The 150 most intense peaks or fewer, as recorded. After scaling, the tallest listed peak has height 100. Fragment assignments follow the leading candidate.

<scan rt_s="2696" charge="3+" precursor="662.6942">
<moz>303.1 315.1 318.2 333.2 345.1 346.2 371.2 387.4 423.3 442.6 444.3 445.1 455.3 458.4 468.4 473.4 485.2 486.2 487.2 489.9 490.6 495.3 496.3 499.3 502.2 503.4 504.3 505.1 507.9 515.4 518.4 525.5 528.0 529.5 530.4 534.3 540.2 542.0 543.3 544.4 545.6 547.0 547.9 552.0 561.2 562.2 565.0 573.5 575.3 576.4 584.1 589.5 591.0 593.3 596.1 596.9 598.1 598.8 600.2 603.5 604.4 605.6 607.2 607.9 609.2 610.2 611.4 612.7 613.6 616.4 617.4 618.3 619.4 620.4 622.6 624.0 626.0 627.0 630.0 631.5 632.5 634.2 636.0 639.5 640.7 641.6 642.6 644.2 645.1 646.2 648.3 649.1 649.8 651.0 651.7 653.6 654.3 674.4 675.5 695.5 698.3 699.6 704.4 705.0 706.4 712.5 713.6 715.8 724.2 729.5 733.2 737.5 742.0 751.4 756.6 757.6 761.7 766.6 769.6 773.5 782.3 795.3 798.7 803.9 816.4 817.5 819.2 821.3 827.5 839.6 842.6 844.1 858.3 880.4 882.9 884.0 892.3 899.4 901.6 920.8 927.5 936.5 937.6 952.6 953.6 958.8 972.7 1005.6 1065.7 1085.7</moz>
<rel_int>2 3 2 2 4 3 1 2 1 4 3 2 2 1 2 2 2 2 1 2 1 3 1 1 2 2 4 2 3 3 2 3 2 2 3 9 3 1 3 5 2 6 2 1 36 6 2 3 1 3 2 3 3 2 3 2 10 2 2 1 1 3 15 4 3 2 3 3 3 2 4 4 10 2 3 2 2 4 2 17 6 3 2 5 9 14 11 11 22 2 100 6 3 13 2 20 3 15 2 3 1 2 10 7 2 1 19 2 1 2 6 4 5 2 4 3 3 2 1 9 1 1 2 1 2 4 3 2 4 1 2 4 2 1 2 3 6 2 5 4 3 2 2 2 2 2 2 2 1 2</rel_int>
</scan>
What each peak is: 333.2 is y3 +EGK; 504.3 is y4 +K(carb); 561.2 is y5 +G; 674.4 is y6 +L; 773.5 is y7 +V; 901.6 is y8 +Q; 645.1 is y13^2; 611.4 is b6; 1085.7 is b12; 607.2 is b13^2 +Q; 713.6 is b15^2 +VL; 534.3 is b12-18^2; 704.4 is b15-18^2; 648.3 is b14-18^2 or b14-17^2; 562.2 is y5 iso1; 675.5 is y6 iso1
ID: GGQLVRSAGTSAQVLGK(carb)EGK, 0.90
Formula: C82H144N28O29; Bonds covered: 8 of 19; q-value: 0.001; Source protein: Large ribosomal subunit protein uL2 (rplB, P42919); Protein positions: 151-170; Organism: Bacillus subtilis; Observed mass: 1985.061 Da; Stretches of unproven order: G1-R6, A8-A12, E18-K20

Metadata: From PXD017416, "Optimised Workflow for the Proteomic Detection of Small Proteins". The sample was prepared from Bacillus subtilis subsp. subtilis str. 168. Experimental condition: strain: 168 trp+; material: cells; extract: Lys-C digest; method: LTQ Orbitrap Elite, CID. Fragmentation was done with CID. Fragments were measured at unit resolution, so match them within 0.5 m/z.